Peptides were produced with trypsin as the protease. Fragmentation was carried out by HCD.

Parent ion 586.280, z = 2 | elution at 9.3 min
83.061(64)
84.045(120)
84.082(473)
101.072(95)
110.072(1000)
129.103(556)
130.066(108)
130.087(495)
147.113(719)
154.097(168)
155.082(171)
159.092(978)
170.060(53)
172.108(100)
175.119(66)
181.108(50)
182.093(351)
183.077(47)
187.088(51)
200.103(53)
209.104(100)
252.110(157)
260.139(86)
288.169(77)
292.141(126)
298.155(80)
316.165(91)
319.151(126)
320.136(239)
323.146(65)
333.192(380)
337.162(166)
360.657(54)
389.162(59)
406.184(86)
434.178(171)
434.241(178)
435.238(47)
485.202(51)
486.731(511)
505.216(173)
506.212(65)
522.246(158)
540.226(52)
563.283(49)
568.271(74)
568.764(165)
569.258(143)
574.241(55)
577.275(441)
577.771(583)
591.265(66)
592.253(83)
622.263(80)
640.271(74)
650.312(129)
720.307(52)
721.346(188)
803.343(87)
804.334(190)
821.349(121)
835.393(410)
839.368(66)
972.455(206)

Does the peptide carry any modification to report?
No modification to report.

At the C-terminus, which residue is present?
Lysine (K)

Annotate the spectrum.
147.113 → y(1)
333.192 → y(2)
434.241 → y(3)
563.283 → y(4)
650.312 → y(5)
721.346 → y(6)
835.393 → y(7)
972.455 → y(8)
486.731 → y(8)++
200.103 → b(2)
337.162 → b(3)
522.246 → b(5)
839.368 → b(8)
129.103 → y(1)-H2O
130.087 → y(1)-NH3
316.165 → y(2)-NH3
182.093 → b(2)-H2O
183.077 → b(2)-NH3
319.151 → b(3)-H2O
320.136 → b(3)-NH3
434.178 → b(4)-NH3
505.216 → b(5)-NH3
591.265 → b(6)-H2O
592.253 → b(6)-NH3
720.307 → b(7)-H2O
360.657 → b(7)-H2O++
821.349 → b(8)-H2O
101.072 → a(1)
172.108 → a(2)
577.275 → prec-H2O++
577.771 → prec-NH3++
181.108 → int AH-CO
209.104 → int AH
252.110 → int HN
323.146 → int AHN
84.045 → imm E-H2O
84.082 → imm K-NH3
110.072 → imm H
159.092 → imm W

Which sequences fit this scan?
QAHNASETWK, secure

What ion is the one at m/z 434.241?
At m/z 434.241 the ion is y(3), which denotes the last 3 residues (TWK), charge 1+.